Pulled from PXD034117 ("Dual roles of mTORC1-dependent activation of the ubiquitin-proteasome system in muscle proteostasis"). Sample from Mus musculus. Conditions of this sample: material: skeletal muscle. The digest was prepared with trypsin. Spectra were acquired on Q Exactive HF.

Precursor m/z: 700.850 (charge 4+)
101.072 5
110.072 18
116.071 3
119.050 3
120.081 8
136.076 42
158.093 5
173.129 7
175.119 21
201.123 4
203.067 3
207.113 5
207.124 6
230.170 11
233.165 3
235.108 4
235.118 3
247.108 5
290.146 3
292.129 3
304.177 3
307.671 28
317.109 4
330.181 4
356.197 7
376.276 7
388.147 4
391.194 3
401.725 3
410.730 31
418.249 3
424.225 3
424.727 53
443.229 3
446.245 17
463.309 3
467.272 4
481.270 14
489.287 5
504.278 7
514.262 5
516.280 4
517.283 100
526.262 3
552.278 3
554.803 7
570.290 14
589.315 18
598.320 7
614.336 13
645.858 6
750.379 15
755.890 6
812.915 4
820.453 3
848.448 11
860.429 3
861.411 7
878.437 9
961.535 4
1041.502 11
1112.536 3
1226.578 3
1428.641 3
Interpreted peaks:
517.283,b3
424.727,b6^2
136.076,imm(Y)
175.119,y1
110.072,imm(H)
589.315,b9-H2O^2
446.245,b2
750.379,y6-CH4SO
481.270,b7^2
614.336,b4
230.170,whole tag
848.448,b6
1041.502,y8-CH4SO
878.437,y7-CH4SO
120.081,imm(F)
504.278,y4
173.129,internal-SI-CO
554.803,b8^2
598.320,b9^2
207.124,internal-PH-CO
755.890,b12^2
645.858,b10-H2O^2
489.287,a3
207.113,internal-FS-CO
101.072,imm(Q)
158.093,y1-NH3
812.915,b13^2
201.123,internal-SI
388.147,internal-SDNA
961.535,b7
235.108,internal-FS
317.109,internal-SDN
290.146,y2
391.194,y3
820.453,a6
235.118,internal-PH
292.129,internal-YQ
1428.641,y12-CH4SO
418.249,a2
1226.578,y10-CH4SO
203.067,internal-SD
1112.536,y9-CH4SO
Best hit: [TMT6plex]-SEAPPHIFSISDNAYQYM[Oxidation]LTDR (confidence 0.90)
Molecular formula: C121[13C]4H187N30[15N]O40S
Theoretical neutral mass: 2799.3377 Da
Intensity explained: 76%